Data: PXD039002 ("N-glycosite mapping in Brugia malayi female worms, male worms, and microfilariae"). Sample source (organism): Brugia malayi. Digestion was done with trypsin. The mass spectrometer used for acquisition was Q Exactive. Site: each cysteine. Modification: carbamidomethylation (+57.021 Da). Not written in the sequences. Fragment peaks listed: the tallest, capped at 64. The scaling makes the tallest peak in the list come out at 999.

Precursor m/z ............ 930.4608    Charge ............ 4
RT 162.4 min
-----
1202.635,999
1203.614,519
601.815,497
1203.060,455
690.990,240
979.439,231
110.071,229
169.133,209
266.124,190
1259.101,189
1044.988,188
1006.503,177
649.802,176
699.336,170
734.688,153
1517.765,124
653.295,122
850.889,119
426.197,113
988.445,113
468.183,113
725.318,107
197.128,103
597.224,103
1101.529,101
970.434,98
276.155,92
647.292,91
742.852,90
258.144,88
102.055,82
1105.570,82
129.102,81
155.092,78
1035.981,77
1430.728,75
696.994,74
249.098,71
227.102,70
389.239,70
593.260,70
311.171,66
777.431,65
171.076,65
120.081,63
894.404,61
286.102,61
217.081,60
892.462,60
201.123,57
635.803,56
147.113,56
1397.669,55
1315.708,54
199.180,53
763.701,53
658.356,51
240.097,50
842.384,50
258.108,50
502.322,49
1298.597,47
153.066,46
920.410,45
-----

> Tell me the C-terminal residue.
Lysine [K].

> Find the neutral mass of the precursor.
By the relation M = (m/z − 1.00728) × 4, M is 3717.814 Da.

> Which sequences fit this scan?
{"HQSDEKPESFIVSSESSTLISDIPVNDTSSLIEK": 0.99}

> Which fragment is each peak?
Imm-E 102.055, Imm-H 110.071, Imm-F 120.081, y_1-18 129.102, y_1 147.113, internal PV-28 169.133, internal PV 197.128, internal IS 201.123, internal ES 217.081, internal PE 227.102, b_2-17 249.098, y_2-18 258.144, b_2 266.124, y_2 276.155, internal PVN 311.171, y_3 389.239, internal PVND 426.197, b_4 468.183, y_4 502.322, b_10^2 593.260, b_5 597.224, y_11^2 601.815, b_11^2 649.802, y_12^2 658.356, b_19^3 696.994, b_12^2 699.336, b_6 725.318, b_20^3 734.688, b_13^2 742.852, b_21^3 763.701, y_7 777.431, b_15-17^2 842.384, b_15^2 850.889, y_8 892.462, b_16^2 894.404, b_18-18^2 979.439, b_18^2 988.445, y_9 1006.503, b_19-18^2 1035.981, b_19^2 1044.988, b_20^2 1101.529, y_10 1105.570, b_23^2 1259.101, b_11 1298.597, y_12 1315.708, b_12 1397.669, y_13 1430.728, y_14 1517.765

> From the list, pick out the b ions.
b2, b4, b5, b6, b10, b11, b12, b13, b15, b16, b18, b19, b20, b21 and b23.

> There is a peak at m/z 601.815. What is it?
The ion y_11^2 accounts for m/z 601.815: the last 11 residues (PVNDTSSLIEK), charge 2+.